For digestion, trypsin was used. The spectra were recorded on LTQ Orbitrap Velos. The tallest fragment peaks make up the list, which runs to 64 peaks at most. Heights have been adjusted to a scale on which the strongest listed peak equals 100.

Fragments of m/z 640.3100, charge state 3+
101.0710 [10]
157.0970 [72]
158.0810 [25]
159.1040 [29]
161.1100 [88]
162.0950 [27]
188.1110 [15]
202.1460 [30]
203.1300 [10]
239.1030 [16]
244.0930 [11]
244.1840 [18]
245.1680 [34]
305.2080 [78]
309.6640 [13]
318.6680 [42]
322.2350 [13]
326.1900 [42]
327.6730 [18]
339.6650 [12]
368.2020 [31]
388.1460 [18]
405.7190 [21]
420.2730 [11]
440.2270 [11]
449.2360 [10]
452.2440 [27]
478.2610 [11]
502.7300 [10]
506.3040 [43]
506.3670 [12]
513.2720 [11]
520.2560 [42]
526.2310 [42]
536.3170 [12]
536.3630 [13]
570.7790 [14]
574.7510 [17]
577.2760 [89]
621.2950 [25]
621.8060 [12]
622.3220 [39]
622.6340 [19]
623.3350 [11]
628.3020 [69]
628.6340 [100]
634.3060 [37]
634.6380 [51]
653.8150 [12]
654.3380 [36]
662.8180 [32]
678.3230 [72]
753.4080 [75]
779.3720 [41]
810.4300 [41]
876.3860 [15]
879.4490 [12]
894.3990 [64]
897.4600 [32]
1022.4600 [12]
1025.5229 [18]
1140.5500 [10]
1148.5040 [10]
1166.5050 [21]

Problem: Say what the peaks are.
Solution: 101.07 imm. Q, 339.67 y6++, 388.15 int GSQD, 452.24 b1, 502.73 y9-H2O++, 520.26 y4, 574.75 y11-H2O++, 577.28 y5, 634.31 p-H2O+++, 634.64 p-NH3+++, 654.34 b3, 678.32 y6, 753.41 b4, 779.37 y7, 810.43 b5, 876.39 y8-H2O, 879.45 b6-H2O, 894.40 y8, 897.46 b6, 1022.46 y9, 1025.52 b7, 1140.55 b8, 1148.50 y11-H2O, 1166.51 y11

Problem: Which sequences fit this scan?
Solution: [+304.2054]-M[+15.9949]TTVGSQDTTGPM[+15.9949]TR
Confidence: almost certain, 99%

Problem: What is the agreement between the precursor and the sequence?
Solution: Calculated m/z: 640.3099; error: +0.2 ppm.

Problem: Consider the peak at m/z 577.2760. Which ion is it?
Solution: Ion: y5. m/z: 577.2760. Corresponds to the last 5 residues (GPMTR), charge 1+.